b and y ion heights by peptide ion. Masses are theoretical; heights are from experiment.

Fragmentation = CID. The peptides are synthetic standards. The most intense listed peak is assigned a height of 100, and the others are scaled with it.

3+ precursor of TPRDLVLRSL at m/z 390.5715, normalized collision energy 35
132.102 3 y(1)
178.108 1 b(3)(2+)
199.108 1 b(2)
219.134 3 y(2)
235.622 3 b(4)(2+)
244.663 15 y(4)(2+)
292.164 12 b(5)(2+)
294.197 12 y(5)(2+)
341.698 40 b(6)(2+)
350.739 1 y(6)(2+)
355.209 1 b(3)
375.235 25 y(3)
398.240 1 b(7)(2+)
470.236 4 b(4)
476.290 3 b(8)(2+)
486.303 3 y(8)(2+)
488.319 100 y(4)
519.806 24 b(9)(2+)
583.320 25 b(5)
587.388 8 y(5)
682.388 8 b(6)
700.472 1 y(6)
795.472 1 b(7)

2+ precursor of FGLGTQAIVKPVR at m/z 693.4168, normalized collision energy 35
205.097 2 b(2)
274.187 1 y(2)
318.181 2 b(3)
356.247 2 y(6)(2+)
371.240 77 y(3)
375.203 2 b(4)
391.766 3 y(7)(2+)
455.795 8 y(8)(2+)
476.250 4 b(5)
499.335 100 y(4)
506.319 14 y(9)(2+)
508.300 2 b(10)(2+)
534.830 54 y(10)(2+)
591.372 41 y(11)(2+)
598.404 100 y(5)
604.309 9 b(6)
606.361 4 b(12)(2+)
619.883 33 y(12)(2+)
675.346 53 b(7)
711.488 78 y(6)
782.525 89 y(7)
788.430 18 b(8)
887.499 25 b(9)
910.583 61 y(8)
1011.631 19 y(9)
1015.594 12 b(10)
1068.652 30 y(10)
1112.646 2 b(11)
1181.736 3 y(11)
1211.715 10 b(12)
1238.758 2 y(12)

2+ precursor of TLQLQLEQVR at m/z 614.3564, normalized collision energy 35
175.119 5 y(1)
215.139 8 b(2)
274.187 20 y(2)
322.690 1 y(5)(2+)
343.198 21 b(3)
386.719 1 y(6)(2+)
402.246 34 y(3)
443.261 1 y(7)(2+)
456.282 24 b(4)
507.291 100 y(8)(2+)
531.289 57 y(4)
563.833 4 y(9)(2+)
584.340 30 b(5)
644.373 60 y(5)
697.424 34 b(6)
772.431 52 y(6)
826.467 21 b(7)
885.515 63 y(7)
954.525 22 b(8)
1013.574 28 y(8)
1053.594 31 b(9)